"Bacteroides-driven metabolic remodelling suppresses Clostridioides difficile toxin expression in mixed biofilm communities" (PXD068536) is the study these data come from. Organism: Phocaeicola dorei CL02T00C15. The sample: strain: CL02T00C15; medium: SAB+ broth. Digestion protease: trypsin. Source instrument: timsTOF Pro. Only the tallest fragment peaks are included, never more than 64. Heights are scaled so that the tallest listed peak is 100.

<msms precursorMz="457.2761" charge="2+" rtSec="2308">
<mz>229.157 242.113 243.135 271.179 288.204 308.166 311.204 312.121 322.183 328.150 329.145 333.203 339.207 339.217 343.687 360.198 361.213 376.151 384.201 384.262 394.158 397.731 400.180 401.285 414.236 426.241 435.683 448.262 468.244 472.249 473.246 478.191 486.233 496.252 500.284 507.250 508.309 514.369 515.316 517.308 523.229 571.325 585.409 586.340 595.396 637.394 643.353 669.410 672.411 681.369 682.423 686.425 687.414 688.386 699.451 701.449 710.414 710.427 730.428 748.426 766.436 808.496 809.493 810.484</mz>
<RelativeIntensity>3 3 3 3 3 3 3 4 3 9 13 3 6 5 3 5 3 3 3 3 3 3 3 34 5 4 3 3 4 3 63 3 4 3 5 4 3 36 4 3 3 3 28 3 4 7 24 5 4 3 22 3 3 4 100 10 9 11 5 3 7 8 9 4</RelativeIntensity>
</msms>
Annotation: y2 288.20, y3 401.29, y4 514.37, y5 585.41, y6 699.45, b3 329.15, b4 400.18, y2-NH3 271.18, y3-NH3 384.26, y6-NH3 682.42, b3-NH3 312.12
Peptide call: DVNAIIIR
Confidence: near certain, 99%
Chemical formula: C40H72N12O12
Calculated monoisotopic mass: 912.5393 Da
Matched intensity: 45%
Backbone bonds with an ion: 5 of 7
Observed mass: 912.538 Da
Stretches of unproven order: D1-V2, I7-R8